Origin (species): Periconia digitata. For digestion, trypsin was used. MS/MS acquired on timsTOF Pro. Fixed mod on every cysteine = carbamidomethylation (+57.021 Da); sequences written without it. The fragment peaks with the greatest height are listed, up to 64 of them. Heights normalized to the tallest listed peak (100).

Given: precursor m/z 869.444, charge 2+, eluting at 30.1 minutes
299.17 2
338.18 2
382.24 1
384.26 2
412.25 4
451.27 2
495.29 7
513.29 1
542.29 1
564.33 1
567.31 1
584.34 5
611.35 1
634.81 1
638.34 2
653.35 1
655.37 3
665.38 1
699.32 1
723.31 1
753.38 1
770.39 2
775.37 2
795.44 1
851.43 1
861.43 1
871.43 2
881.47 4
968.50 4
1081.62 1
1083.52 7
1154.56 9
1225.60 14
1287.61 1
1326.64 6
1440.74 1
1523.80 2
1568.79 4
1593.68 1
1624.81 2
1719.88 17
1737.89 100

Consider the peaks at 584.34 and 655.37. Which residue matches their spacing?
The gap equals 71.03 and corresponds to alanine (A), which has a residue mass of 71.04.

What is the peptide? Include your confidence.
IGQLTAADSSETLLYR, probability 99%

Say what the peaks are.
1737.89 = p, 1225.60 = y11, 1154.56 = y10, 1083.52 = y9, 495.29 = b5-H2O, 1326.64 = y12, 584.34 = b6, 881.47 = y7, 968.50 = y8, 412.25 = b4, 655.37 = b7, 451.27 = y3, 770.39 = b8, 299.17 = b3, 338.18 = y2, 1624.81 = y15, 384.26 = a4, 638.34 = b7-NH3, 665.38 = y5, 567.31 = b6-NH3, 753.38 = b8-NH3, 1287.61 = b13, 513.29 = b5

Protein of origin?
Methyltransferase type 11 domain-containing protein (PDIGIT_LOCUS6180, A0A9W4UCG1), residues 117 to 132.

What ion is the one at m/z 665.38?
m/z 665.38: y5, the last 5 residues (TLLYR), charge 1+.

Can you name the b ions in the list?
b3, b4, b5, b6, b7, b8 and b13.